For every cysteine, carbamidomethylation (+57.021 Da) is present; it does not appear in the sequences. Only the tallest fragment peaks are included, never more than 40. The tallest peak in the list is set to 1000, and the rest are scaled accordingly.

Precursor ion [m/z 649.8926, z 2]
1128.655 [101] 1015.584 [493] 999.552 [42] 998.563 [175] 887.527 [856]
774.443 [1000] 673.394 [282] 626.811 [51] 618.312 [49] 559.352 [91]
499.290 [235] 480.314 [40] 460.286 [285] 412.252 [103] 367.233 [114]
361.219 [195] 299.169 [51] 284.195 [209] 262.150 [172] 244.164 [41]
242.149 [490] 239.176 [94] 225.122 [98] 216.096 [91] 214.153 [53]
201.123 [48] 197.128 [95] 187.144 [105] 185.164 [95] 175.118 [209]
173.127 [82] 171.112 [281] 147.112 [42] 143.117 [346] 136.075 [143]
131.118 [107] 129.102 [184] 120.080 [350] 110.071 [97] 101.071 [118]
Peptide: GIIQLTNVVVSR (prob. 0.99)
Mods: none | Formula: C57H103N17O17 | Monoisotopic mass: 1297.7718 Da | Intensity explained: 74% | Cleavages seen: 10 of 11 | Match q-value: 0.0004 | Species: Dictyostelium discoideum | Residues whose order the peaks leave open: G1-I2
Assigned peaks: 101.071 -> imm(Q); 143.117 -> a2; 171.112 -> b2; 175.118 -> y1; 214.153 -> IQ-CO internal; 216.096 -> TN internal; 242.149 -> IQ internal; 262.150 -> y2; 284.195 -> b3; 361.219 -> y3; 412.252 -> b4; 460.286 -> y4; 499.290 -> y9-H2O^2+; 559.352 -> y5; 673.394 -> y6; 774.443 -> y7; 887.527 -> y8; 998.563 -> y9-NH3; 1015.584 -> y9

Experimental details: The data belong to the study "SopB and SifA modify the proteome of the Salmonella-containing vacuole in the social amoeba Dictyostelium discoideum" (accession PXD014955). Organisms in this study: Dictyostelium discoideum and Salmonella enterica subsp. enterica serovar Typhimurium str. 14028S. Experimental condition: fraction: gel slice 3. The proteins had been digested by trypsin. Spectra from Q Exactive, fragmentation method HCD.